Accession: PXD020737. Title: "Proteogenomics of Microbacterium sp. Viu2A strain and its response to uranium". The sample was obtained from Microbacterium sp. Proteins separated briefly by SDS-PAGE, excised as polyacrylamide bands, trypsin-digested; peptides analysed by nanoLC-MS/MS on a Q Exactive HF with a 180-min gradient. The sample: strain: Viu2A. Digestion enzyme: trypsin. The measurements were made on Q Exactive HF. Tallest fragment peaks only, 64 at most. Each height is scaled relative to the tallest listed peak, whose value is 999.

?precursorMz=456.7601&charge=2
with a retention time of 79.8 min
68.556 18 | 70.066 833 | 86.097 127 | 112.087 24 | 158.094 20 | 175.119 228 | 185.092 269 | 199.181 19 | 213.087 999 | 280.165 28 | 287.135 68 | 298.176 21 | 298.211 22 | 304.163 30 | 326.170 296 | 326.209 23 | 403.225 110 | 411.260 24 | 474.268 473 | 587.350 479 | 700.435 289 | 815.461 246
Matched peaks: 213.087 (b2), 70.066 (imm. P), 587.350 (y5), 474.268 (y4), 326.170 (b3), 700.435 (y6), 185.092 (a2), 815.461 (y7), 175.119 (y1), 86.097 (imm. L/I), 403.225 (y3), 287.135 (y2-NH3), 304.163 (y2), 112.087 (imm. R-NH3), 298.211 (internal IIA), 298.176 (a3), 158.094 (y1-NH3)
Rank 1: PDIIAVER - 0.99
Elemental formula: C40H69N11O13 | Calculated monoisotopic mass: 911.5076 Da | Precursor error: -2.2 ppm | Intensity explained: 98% | Measured neutral mass: 911.506 Da | Order not fixed by the main ion series: none